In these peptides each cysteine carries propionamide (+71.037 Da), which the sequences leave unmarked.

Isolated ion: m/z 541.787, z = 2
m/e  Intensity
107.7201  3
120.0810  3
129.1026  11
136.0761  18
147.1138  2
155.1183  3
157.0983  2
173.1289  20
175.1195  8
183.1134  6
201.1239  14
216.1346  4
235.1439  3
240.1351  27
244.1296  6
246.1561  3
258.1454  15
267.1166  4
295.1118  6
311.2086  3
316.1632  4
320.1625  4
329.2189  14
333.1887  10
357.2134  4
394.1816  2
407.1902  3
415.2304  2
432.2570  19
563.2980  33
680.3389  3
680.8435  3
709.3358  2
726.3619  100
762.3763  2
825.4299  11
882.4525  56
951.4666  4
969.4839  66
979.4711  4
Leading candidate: LSGVYMVSAR
Confidence: 0.99
Theoretical neutral mass: 1081.5590 Da; Share of listed intensity explained: 93%; Bond coverage: 9 of 9; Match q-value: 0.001; Neutral mass: 1081.559 Da; Residues the ladder does not order: none
Identified fragments:
- int. GV-CO, 129.10
- Imm-Y, 136.08
- int. GV, 157.10
- a2, 173.13
- y1, 175.12
- b2-H2O, 183.11
- b2, 201.12
- b3-H2O, 240.14
- int. SGV, 244.13
- y2, 246.16
- b3, 258.15
- int. YM-CO, 267.12
- int. YM, 295.11
- y3-NH3, 316.16
- int. GVY, 320.16
- a4, 329.22
- y3, 333.19
- b4, 357.21
- int. VYM, 394.18
- int. SGVY, 407.19
- y4-NH3, 415.23
- y4, 432.26
- y5, 563.30
- y6-NH3, 709.34
- y6, 726.36
- y7, 825.43
- y8, 882.45
- y9-H2O, 951.47
- y9, 969.48

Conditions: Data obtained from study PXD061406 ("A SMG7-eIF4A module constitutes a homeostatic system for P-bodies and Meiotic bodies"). The analysed material came from Arabidopsis thaliana. Anti-Myc immunoprecipitation, 1D SDS-PAGE, 30 gel bands per lane, in-gel trypsin digestion, nanoLC (C18, 1-80% ACN gradient) on Orbitrap Elite, data-dependent HCD. Protein cleavage by trypsin. Precursors were fragmented using HCD; instrument: LTQ Orbitrap Elite.